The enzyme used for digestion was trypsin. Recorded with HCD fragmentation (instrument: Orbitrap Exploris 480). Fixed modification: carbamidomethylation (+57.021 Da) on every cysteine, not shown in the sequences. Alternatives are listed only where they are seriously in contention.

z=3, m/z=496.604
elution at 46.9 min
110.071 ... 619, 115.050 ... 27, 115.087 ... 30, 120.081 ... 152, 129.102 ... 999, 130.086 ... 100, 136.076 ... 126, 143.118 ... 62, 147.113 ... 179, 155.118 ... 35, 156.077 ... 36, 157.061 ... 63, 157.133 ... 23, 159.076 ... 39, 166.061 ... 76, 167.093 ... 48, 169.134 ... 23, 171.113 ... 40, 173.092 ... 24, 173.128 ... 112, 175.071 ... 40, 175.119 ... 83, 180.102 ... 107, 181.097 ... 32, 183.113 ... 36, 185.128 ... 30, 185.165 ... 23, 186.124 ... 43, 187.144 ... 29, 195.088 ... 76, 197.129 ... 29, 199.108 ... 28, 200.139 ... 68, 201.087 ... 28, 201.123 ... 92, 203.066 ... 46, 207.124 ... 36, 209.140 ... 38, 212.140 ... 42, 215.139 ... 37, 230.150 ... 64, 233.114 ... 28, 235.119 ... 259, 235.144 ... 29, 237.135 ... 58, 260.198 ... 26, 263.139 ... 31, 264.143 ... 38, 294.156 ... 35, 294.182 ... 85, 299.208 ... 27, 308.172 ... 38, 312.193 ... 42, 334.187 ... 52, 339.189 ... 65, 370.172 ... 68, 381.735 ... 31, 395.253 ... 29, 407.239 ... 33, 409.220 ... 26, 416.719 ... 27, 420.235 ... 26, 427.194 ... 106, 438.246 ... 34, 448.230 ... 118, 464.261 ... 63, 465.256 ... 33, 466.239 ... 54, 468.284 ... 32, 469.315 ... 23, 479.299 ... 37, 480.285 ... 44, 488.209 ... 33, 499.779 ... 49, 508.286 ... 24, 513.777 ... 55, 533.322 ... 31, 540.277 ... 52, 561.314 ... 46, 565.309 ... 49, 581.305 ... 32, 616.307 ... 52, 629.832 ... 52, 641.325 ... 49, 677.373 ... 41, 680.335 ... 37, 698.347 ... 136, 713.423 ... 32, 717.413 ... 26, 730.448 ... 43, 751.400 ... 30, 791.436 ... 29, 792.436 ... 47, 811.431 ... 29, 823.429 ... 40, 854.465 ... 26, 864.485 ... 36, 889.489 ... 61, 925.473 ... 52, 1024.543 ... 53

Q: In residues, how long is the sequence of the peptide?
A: 14 amino acid residues.

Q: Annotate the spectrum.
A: y2 +VD at 233.11, y3 +H at 370.17, y4 +G at 427.19, y5 +I at 540.28, y6 +T at 641.33, y7 +G at 698.35, y8 +I at 811.43, y9 +N at 925.47, y10 +V at 1024.54, y11 2+ +H at 581.31, y12 2+ +P at 629.83, b2 +TK at 230.15, b4 +PH at 464.26, b6 +VN at 677.37, b6 2+ at 339.19, y7-H2O at 680.34, b2-H2O at 212.14, a3 at 299.21, internal GHV at 294.16, internal IGH at 308.17, internal PHV at 334.19, internal IGHV at 407.24, internal TIGH at 409.22, internal PHVN at 448.23, internal PHVNI at 561.31, H immonium at 110.07

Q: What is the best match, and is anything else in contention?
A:
1. TKPHVNIGTIGHVD (very strong, 98%)

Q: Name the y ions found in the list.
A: y2, y3, y4, y5, y6, y7, y8, y9, y10, y11 and y12.

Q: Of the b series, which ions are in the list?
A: b2, b4 and b6.